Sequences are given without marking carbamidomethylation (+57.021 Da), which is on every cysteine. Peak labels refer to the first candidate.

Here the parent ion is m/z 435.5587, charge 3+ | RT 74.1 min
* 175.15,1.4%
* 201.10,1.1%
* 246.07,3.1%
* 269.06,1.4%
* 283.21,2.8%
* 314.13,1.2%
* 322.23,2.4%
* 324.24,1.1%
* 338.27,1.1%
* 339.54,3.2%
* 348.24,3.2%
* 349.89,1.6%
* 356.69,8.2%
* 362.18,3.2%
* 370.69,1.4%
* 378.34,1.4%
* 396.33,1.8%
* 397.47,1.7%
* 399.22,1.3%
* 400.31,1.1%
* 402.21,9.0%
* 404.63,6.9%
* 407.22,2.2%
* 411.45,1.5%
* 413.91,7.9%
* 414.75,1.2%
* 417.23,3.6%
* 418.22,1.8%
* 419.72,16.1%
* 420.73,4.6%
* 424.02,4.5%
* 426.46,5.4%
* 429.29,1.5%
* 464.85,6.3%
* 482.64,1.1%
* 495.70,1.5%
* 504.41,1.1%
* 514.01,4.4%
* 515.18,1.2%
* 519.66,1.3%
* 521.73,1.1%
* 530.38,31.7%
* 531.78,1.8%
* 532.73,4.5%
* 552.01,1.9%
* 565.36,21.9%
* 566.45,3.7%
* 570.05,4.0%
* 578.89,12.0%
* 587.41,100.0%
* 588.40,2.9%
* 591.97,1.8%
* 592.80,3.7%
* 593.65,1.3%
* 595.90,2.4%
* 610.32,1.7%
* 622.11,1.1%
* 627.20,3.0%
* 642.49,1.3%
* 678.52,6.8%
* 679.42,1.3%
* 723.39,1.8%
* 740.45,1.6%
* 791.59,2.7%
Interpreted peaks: 402.21 (y3+), 565.36 (y4+), 283.21 (y4++), 678.52 (y5+), 791.59 (y6+), 464.85 (y7++), 530.38 (y8++), 587.41 (y9++), 246.07 (b2+), 627.20 (b5+), 578.89 (y9-NH3++), 566.45 (y4+ isotope), 679.42 (y5+ isotope)
Best hit: MNMHILYNLR (secure)
Modifications: none
Elemental formula: C57H93N17O14S2
Bond coverage: 7 of 9
Species: Staphylococcus aureus

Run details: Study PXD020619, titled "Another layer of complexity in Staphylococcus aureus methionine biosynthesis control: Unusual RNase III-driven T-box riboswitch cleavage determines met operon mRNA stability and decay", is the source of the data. The sample was sourced from Staphylococcus aureus subsp. aureus str. Newman. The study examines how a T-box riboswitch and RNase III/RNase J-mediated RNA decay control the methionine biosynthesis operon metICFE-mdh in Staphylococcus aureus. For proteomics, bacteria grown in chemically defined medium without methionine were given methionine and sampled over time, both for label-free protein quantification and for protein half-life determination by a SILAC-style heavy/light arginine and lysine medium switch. Proteins were digested with trypsin. Fragmentation was carried out by CID. The fragment scans are low resolution (about ±0.5 m/z).